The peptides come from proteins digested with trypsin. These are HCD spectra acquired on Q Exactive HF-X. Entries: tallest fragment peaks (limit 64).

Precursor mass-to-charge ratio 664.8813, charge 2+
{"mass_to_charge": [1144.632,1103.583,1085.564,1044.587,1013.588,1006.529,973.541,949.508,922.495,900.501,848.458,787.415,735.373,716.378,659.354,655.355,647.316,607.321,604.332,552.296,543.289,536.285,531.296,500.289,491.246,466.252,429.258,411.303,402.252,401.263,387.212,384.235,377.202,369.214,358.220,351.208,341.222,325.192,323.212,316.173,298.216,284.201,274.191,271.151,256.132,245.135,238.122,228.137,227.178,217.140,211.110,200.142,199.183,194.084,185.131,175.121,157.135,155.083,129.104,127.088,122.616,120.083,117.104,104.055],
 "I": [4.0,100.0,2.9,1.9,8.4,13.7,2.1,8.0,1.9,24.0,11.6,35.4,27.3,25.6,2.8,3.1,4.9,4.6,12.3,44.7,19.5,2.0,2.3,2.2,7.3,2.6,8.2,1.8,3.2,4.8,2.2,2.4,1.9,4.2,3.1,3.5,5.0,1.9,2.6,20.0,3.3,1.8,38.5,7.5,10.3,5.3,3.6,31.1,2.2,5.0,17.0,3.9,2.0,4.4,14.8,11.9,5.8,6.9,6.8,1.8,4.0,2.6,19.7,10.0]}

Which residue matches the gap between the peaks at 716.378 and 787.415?
Observed difference: 71.037. Matching residue: alanine (A). Residue mass: 71.037.

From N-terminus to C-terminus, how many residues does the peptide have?
It contains 12 residues.

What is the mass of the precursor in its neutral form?
M = (m/z − 1.00728) × 2 = 1327.748 Da.

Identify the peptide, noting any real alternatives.
LAMLLAGQENIR
Conf.: 0.99

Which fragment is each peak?
787.415,y7
716.378,y6
900.501,y8
316.173,b3
185.131,b2
175.121,y1
104.055,imm(M)
1013.588,y9
429.258,b4
157.135,a2
401.263,a4
1144.632,y10
298.216,int. LLA
402.252,y3
358.220,int. MLL
659.354,y5
531.296,y4
Probable second peptide in the scan: VQPGTIMLNMAR (2+), giving b2 228.137, b3 325.192, y3 377.202, y4 491.246, y5 604.332, y6 735.373, y7 848.458, y8 949.508, y9 1006.529, b10 1085.564, y10 1103.583